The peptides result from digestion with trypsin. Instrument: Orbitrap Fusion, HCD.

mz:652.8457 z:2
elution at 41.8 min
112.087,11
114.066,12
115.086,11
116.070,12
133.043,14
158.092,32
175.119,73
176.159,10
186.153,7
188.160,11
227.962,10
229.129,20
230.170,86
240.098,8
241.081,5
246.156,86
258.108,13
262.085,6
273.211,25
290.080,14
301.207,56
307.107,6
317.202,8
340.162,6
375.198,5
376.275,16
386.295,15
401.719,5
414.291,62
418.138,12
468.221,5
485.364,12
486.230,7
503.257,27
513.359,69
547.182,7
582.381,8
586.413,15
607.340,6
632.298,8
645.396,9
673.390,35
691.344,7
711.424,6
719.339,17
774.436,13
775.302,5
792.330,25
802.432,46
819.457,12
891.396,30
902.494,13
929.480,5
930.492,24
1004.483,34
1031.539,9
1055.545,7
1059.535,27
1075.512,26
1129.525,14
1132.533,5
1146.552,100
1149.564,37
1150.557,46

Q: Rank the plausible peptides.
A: [TMT6plex]-ALVC[Carbamidomethyl]EQEAR
Certainty: confident, 99%

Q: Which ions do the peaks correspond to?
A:
112.09,Imm-R-NH3
133.04,Imm-C(cam)
158.09,y1-NH3
175.12,y1
229.13,y2-NH3
230.17,tag ion
240.10,int(EQ-H2O)
246.16,y2
258.11,int(EQ)
262.09,int(C[Carbamidomethyl]E-CO)
273.21,a1
290.08,int(C[Carbamidomethyl]E)
301.21,b1
375.20,y3
386.30,a2
414.29,b2
418.14,int(C[Carbamidomethyl]EQ)
485.36,a3
486.23,y4-NH3
503.26,y4
513.36,b3
547.18,int(C[Carbamidomethyl]EQE)
632.30,y5
645.40,a4
673.39,b4
774.44,a5
775.30,y6-NH3
792.33,y6
802.43,b5
891.40,y7
902.49,a6
930.49,b6
1004.48,y8
1031.54,a7
1059.54,b7